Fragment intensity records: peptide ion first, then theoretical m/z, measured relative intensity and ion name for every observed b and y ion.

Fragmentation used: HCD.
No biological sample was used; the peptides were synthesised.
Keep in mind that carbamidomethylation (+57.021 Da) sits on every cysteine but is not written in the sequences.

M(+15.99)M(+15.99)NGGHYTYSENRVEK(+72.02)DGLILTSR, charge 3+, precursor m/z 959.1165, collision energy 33
175.119=20 y1
262.151=4 y2
295.078=13 b2
363.199=8 y3
409.121=4 b3
466.142=3 b4
476.283=8 y4
523.164=3 b5
589.367=7 y5
660.223=9 b6
702.451=2 y6
729.917=4 y12(2+)
759.472=70 y7
786.939=37 y13(2+)
787.312=2 b13(2+)
823.286=3 b7
851.460=6 y14(2+)
874.499=11 y8
894.976=30 y15(2+)
924.334=2 b8
976.508=41 y16(2+)
1001.425=2 b16(2+)
1027.032=86 y17(2+)
1058.939=2 b17(2+)
1074.615=18 y9
1108.563=100 y18(2+)
1143.991=4 b19(2+)
1177.093=32 y19(2+)
1203.658=12 y10
1205.604=25 y20(2+)
1234.114=43 y21(2+)
1291.136=44 y22(2+)
1302.726=9 y11
1303.472=2 b11

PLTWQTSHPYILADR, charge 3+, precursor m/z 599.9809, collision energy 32
175.119=78 y1
211.144=100 b2
290.146=9 y2
312.192=11 b3
361.183=5 y3
424.237=17 y7(2+)
474.267=21 y4
492.767=11 y8(2+)
498.271=6 b4
536.283=7 y9(2+)
586.807=16 y10(2+)
587.351=29 y5
626.330=4 b5
650.836=1 y11(2+)
727.377=2 b6
743.875=25 y12(2+)
750.414=16 y6
794.399=30 y13(2+)
847.467=73 y7
850.941=20 y14(2+)
951.468=2 b8
1071.558=8 y9
1172.606=8 y10
1300.664=1 y11
1587.791=2 y13

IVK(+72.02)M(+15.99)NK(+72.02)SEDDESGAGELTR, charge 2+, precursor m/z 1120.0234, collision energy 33
175.119=20 y1
276.167=13 y2
389.251=13 y3
413.276=23 b3
518.293=9 y4
575.315=23 y5
646.352=14 y6
703.373=24 y7
790.405=41 y8
919.448=34 y9
1034.475=30 y10
1149.502=38 y11
1278.544=35 y12
1365.576=100 y13
1565.693=22 y14
1679.735=44 y15
1826.771=11 y16

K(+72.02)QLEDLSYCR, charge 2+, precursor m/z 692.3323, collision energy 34
175.119=66 y1
329.182=100 b2
349.668=4 y5(2+)
442.266=31 b3
443.729=7 b7(2+)
571.309=7 b4
886.452=18 b7

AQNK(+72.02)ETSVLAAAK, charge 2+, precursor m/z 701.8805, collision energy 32
147.113=31 y1
200.103=33 b2
218.150=13 y2
289.187=9 y3
314.146=7 b3
360.224=13 y4
473.308=13 y5
514.262=8 b4
522.272=4 b9(2+)
545.311=3 y10(2+)
557.791=1 b10(2+)
572.377=3 y6
593.309=2 b11(2+)
602.333=1 y11(2+)
643.305=1 b5
659.409=100 y7
666.362=8 y12(2+)
744.352=1 b6
760.456=20 y8
831.384=1 b7
889.499=22 y9
930.453=1 b8
1089.615=10 y10
1114.574=1 b10
1185.611=1 b11
1203.658=20 y11
1331.717=1 y12

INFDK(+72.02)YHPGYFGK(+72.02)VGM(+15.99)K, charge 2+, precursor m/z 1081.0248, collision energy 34
147.113=79 y1
228.134=61 b2
351.170=44 y3
450.238=23 y4
490.230=24 b4
690.346=35 b5
853.409=26 b6
854.444=39 y7
990.468=58 b7
1074.529=23 y9
1171.582=84 y10
1307.605=100 b10
1471.704=20 y12
1711.812=37 b13
1810.880=18 b14

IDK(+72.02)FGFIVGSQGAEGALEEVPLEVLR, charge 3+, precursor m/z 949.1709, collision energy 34
175.119=11 y1
229.118=4 b2
288.203=5 y2
363.729=6 y6(2+)
387.271=7 y3
429.234=19 b3
516.314=6 y4
576.303=4 b4
629.398=4 y5
633.324=4 b5
661.343=5 b12(2+)
726.451=100 y6
780.393=15 b6
825.519=31 y7
893.477=9 b7
954.562=37 y8
992.545=6 b8
1083.604=45 y9
1196.688=30 y10
1267.726=6 y11
1324.747=17 y12
1453.790=8 y13
1581.848=5 y15

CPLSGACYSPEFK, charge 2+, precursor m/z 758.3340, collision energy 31
147.113=25 y1
258.091=27 b2
294.181=47 y2
371.175=100 b3
385.690=1 y6(2+)
458.207=15 b4
465.705=2 y7(2+)
515.228=3 b5
520.277=71 y4
573.250=3 y10(2+)
586.265=7 b6
607.309=27 y5
629.792=1 y11(2+)
678.319=9 y12(2+)
746.296=2 b7
770.372=12 y6
909.359=4 b8
930.403=22 y7
996.391=3 b9
1001.440=11 y8
1058.461=36 y9
1093.444=1 b10
1145.493=58 y10
1222.487=2 b11
1258.577=20 y11
1355.630=3 y12
1369.555=1 b12

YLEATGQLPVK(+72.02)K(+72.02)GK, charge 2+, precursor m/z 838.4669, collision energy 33
147.113=10 y1
204.134=20 y2
277.155=34 b2
404.250=28 y3
406.197=12 b3
477.234=6 b4
604.366=25 y4
800.488=100 y6
913.572=27 y7
1041.630=9 y8
1098.652=33 y9
1199.699=29 y10
1270.737=15 y11
1399.779=9 y12

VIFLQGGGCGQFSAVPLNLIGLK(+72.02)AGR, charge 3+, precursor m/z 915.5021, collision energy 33
175.119=4 y1
213.160=15 b2
232.140=4 y2
303.178=6 y3
360.228=19 b3
473.312=6 b4
503.294=8 y4
601.371=7 b5
612.377=4 y11(2+)
616.378=5 y5
658.392=1 b6
661.911=1 y12(2+)
673.399=30 y6
715.414=1 b7
772.435=1 b8
786.483=21 y7
899.567=8 y8
989.487=6 b10
1013.610=17 y9
1126.694=5 y10
1223.747=100 y11
1322.815=5 y12
1393.853=3 y13
1480.885=3 y14
1627.953=1 y15

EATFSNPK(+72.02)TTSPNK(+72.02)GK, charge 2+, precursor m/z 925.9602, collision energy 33
147.113=2 y1
201.087=10 b2
204.134=13 y2
302.135=19 b3
404.250=15 y3
449.203=3 b4
518.293=7 y4
536.235=3 b5
601.325=30 y10(2+)
615.346=81 y5
702.378=31 y6
803.426=29 y7
904.473=47 y8
1104.589=12 y9
1201.642=100 y10
1315.685=16 y11
1402.717=15 y12

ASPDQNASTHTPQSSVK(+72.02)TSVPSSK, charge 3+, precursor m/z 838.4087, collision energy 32
147.113=3 y1
159.076=20 b2
234.145=7 y2
256.129=1 b3
321.177=5 y3
418.230=100 y4
453.251=6 y8(2+)
502.785=2 y9(2+)
517.298=6 y5
546.301=1 y10(2+)
604.330=4 y6
613.258=4 b6
653.846=1 y12(2+)
668.300=3 b13(2+)
684.295=3 b7
702.372=10 y13(2+)
705.378=24 y7
752.896=2 y14(2+)
755.332=1 b15(2+)
905.494=17 y8
915.466=2 y17(2+)
1004.562=6 y9
1009.433=1 b10
1091.594=4 y10
1097.025=1 b21(2+)
1110.481=1 b11
1129.548=1 y21(2+)
1178.626=5 y11
1306.685=1 y12
1403.738=5 y13
1422.624=1 b14